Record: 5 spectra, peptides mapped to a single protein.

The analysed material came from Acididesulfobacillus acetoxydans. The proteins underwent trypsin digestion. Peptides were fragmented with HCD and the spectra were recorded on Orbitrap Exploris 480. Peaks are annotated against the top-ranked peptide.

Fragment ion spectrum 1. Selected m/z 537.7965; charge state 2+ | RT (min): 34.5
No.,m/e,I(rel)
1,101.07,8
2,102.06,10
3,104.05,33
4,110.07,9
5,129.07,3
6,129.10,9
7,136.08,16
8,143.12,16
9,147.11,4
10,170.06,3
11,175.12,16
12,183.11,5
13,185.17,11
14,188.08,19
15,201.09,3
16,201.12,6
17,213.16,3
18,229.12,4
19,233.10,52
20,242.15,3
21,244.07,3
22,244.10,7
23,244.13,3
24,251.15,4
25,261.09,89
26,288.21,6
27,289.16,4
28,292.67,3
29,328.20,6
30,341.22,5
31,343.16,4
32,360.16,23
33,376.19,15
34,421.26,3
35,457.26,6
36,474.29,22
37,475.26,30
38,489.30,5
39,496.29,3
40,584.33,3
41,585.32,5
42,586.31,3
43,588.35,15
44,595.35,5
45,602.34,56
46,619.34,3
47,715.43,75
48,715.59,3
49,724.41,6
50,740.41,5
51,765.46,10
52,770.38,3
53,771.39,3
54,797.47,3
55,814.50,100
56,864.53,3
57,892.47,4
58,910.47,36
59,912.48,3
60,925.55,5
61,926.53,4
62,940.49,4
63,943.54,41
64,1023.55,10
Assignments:
175.12,y1
288.21,y2
474.29,y3
602.34,y4
715.43,y5
814.50,y6
943.54,y7
261.09,b2
360.16,b3
457.26,y3-NH3
585.32,y4-NH3
797.47,y6-NH3
233.10,a2
185.17,internal VI-CO
201.12,internal EV-CO
213.16,internal VI
229.12,internal EV
242.15,internal IQ
341.22,internal VIQ
101.07,immonium Q
102.06,immonium E
104.05,immonium M
Best candidate: MEVIQWLR (0.99)
Probably mixed in: GLLHYVGAEVDQVYLDKVK, charge 4, m/z 537.30; its peaks: y1 147.11, b4 421.26, y4 489.30, b5 584.33, b7 740.41, y6 765.46, y7 864.53

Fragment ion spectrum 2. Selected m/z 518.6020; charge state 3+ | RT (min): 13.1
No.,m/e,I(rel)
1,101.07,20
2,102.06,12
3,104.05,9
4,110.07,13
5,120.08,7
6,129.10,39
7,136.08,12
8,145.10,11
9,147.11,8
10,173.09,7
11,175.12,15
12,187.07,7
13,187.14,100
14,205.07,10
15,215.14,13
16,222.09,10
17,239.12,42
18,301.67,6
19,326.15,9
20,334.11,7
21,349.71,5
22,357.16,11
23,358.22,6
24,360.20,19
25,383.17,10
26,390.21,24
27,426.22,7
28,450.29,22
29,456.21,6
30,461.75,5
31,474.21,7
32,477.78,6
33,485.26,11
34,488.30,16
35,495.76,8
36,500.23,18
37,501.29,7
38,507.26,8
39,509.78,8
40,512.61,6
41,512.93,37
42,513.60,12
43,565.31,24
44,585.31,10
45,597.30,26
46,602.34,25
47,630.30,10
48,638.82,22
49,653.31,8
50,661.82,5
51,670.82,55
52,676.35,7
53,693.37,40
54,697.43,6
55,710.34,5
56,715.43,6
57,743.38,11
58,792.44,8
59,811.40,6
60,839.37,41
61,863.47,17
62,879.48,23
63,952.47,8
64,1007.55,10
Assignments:
175.12,y1
360.20,y3
488.30,y4
602.34,y5
301.67,y5 2+
715.43,y6
358.22,y6 2+
653.31,b5
710.34,b6
839.37,b7
952.47,b8
585.31,y5-NH3
349.71,y6-NH3 2+
512.61,prec-H2O 3+
512.93,prec-NH3 3+
102.06,immonium E
120.08,immonium F
136.08,immonium Y
Best candidate: AYRFDGELNKANR (0.99)
Probably mixed in: TIM[Oxidation]GEQSVQDFRK, charge 3, m/z 518.93; its peaks: y1 147.11, b2 215.14, y3 450.29, y4 565.31, y5 693.37, y7 879.48

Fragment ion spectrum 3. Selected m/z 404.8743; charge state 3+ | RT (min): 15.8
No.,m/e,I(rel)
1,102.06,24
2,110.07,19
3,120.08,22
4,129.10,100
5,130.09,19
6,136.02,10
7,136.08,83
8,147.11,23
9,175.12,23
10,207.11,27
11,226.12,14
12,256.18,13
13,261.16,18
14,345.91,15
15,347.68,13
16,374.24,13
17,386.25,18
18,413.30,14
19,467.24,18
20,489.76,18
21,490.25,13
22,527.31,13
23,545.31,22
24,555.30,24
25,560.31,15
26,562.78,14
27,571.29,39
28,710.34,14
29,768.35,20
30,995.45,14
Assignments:
147.11,y1
261.16,y2
374.24,y3
560.31,y5
489.76,y8 2+
571.29,y9 2+
710.34,b6
129.10,y1-H2O
130.09,y1-NH3
562.78,y9-NH3 2+
207.11,a2
102.06,immonium E
120.08,immonium F
136.08,immonium Y
Best candidate: AYRFDGELNK (0.99)

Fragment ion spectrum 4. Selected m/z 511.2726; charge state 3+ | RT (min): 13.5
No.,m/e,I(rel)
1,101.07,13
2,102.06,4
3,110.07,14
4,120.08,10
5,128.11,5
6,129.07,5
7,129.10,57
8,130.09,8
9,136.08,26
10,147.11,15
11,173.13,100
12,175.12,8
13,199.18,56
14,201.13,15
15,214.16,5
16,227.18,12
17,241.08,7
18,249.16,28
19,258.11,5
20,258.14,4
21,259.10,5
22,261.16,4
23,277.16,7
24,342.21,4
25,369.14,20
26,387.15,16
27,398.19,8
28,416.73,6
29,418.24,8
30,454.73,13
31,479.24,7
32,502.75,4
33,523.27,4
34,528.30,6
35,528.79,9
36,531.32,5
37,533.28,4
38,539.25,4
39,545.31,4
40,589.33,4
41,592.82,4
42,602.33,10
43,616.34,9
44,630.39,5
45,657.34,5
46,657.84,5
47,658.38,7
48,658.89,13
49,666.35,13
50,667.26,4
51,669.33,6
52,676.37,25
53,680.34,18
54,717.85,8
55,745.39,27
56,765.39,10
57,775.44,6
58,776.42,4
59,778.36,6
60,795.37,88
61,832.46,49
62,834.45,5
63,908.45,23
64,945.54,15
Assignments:
147.11,y1
589.33,y5
676.37,y6
775.44,y7
832.46,y8
416.73,y8 2+
945.54,y9
666.35,y12 2+
201.13,b2
129.10,y1-H2O
130.09,y1-NH3
528.30,y10-H2O 2+
528.79,y10-NH3 2+
592.82,y11-H2O 2+
657.34,y12-H2O 2+
657.84,y12-NH3 2+
173.13,a2
369.14,internal EEQ-H2O
387.15,internal EEQ
101.07,immonium Q
102.06,immonium E
Best candidate: SIEEQIGVSENAKK (0.99)
Probably mixed in: YIEAGNLGGK, charge 2, m/z 511.27; its peaks: y3 261.16, b2 277.16, y6 545.31, y7 616.34, y8 745.39

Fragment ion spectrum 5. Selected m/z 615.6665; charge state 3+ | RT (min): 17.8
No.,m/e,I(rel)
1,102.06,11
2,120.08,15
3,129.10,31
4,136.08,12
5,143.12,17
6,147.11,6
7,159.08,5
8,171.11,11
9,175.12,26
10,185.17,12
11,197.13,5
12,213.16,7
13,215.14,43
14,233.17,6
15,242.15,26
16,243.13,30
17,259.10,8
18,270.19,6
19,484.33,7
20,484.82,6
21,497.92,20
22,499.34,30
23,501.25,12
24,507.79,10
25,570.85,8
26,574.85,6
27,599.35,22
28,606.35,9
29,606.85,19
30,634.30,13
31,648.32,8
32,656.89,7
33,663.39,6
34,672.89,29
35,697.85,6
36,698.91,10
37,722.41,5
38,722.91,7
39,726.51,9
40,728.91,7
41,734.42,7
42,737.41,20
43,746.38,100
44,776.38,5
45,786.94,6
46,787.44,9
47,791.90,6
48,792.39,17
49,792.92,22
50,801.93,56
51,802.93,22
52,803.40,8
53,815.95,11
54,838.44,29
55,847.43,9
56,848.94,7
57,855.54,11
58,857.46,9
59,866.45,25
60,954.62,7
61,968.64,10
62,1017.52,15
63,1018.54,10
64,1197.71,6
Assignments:
175.12,y1
499.34,y4
726.51,y6
855.54,y7
954.62,y8
570.85,y10 2+
1197.71,y11
599.35,y11 2+
672.89,y12 2+
737.41,y13 2+
801.93,y14 2+
866.45,y15 2+
243.13,b2
792.92,y14-H2O 2+
857.46,y15-H2O 2+
215.14,a2
102.06,immonium E
120.08,immonium F
Best candidate: LEEEFGGEVEKVPVKR (0.99)

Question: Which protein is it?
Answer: PrkA serine protein kinase C-terminal domain (DEACI_1900, A0A8S0XBH5).

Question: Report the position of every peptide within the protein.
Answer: MEVIQWLR (1-8), LEEEFGGEVEKVPVKR (174-189), AYRFDGELNK (236-245), AYRFDGELNKANR (236-248), SIEEQIGVSENAKK (528-541).

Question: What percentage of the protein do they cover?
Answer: A total of 51 of 633 residues (8%).